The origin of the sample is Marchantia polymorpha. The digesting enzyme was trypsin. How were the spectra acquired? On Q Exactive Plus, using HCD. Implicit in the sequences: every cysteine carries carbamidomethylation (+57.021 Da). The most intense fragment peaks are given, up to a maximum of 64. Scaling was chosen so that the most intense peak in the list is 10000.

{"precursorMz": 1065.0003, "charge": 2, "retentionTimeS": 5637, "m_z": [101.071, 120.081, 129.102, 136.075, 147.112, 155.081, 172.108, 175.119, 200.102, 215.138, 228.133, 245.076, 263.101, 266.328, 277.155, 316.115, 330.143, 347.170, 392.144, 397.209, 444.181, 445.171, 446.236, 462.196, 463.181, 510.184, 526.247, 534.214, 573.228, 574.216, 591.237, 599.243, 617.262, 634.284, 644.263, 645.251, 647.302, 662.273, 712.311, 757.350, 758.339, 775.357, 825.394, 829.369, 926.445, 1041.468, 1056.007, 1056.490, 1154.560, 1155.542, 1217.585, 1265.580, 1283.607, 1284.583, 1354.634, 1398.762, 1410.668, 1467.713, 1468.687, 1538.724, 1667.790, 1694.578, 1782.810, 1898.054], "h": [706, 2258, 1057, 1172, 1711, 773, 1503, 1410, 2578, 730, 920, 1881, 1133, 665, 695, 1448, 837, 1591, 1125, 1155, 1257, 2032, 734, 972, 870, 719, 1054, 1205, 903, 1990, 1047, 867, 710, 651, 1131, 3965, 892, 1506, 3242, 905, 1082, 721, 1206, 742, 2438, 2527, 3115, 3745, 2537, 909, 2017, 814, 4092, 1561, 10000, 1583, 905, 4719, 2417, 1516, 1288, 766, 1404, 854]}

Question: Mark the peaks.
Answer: 101.071 a1+, 120.081 F immonium, 129.102 y1-H2O+, 136.075 Y immonium, 147.112 y1+, 172.108 a2+, 200.102 b2+, 215.138 int(TL), 245.076 int(DE), 263.101 int(FD), 316.115 int(DEA), 330.143 b3-NH3+, 347.170 b3+, 392.144 int(FDE), 397.209 y3+, 444.181 b4-H2O+, 445.171 b4-NH3+, 462.196 b4+, 463.181 int(AFDE), 526.247 y4+, 573.228 b5-H2O+, 574.216 b5-NH3+, 591.237 b5+, 634.284 a6+, 644.263 b6-H2O+, 645.251 b6-NH3+, 662.273 b6+, 712.311 y6+, 757.350 b7-H2O+, 758.339 b7-NH3+, 775.357 b7+, 825.394 y7+, 829.369 b8-NH3+, 926.445 y8+, 1041.468 y9+, 1056.490 precursor-NH3++, 1154.560 y10+, 1265.580 y11-H2O+, 1283.607 y11+, 1354.634 y12+, 1467.713 y13+, 1667.790 y15+, 1782.810 y16+

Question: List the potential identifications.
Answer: QAFDEAIAELDTLGEESYK
Reliability: very high, 99%
Alternative assignments: none